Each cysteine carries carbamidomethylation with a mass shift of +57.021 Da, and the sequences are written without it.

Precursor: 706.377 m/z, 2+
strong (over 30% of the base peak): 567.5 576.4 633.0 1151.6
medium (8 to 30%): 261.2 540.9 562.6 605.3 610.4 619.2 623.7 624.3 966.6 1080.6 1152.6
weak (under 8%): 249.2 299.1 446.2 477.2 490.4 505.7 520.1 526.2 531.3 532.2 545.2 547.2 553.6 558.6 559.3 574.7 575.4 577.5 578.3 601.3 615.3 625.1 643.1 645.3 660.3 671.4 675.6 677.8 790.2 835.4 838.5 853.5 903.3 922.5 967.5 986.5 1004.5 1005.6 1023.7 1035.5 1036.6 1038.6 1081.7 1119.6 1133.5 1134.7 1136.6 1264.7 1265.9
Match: KTFLDTFLNAIE [99%]
PTMs: none | Chemical formula: C66H102N14O20 | Bond coverage: 7 of 11 | Source protein: Enoyl-[acyl-carrier-protein] reductase, mitochondrial (etr1, Q10488) | Protein's organism: Schizosaccharomyces pombe | Residues the ladder does not order: K1-L4, T6-F7
Annotated peaks:
y2+ 261.2
y4+ 446.2
b4+ 490.4
b9++ 540.9
y5+ 559.3
b10-H2O++ 567.5
b10++ 576.4
b5+ 605.3
b11++ 633.0
b7-H2O+ 835.4
b7+ 853.5
y8+ 922.5
b8+ 966.6
b8+ isotope 967.5
b9+ 1080.6
b9+ isotope 1081.7
b10-NH3+ 1134.7
b10+ 1151.6
b10+ isotope 1152.6
b11+ 1264.7
b11+ isotope 1265.9

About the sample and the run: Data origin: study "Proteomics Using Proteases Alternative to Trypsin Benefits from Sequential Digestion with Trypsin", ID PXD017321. Organism(s): Schizosaccharomyces pombe OY26. Instrument: LTQ Orbitrap Elite; fragmentation: CID. Expect fragment mass errors of up to 0.5 m/z.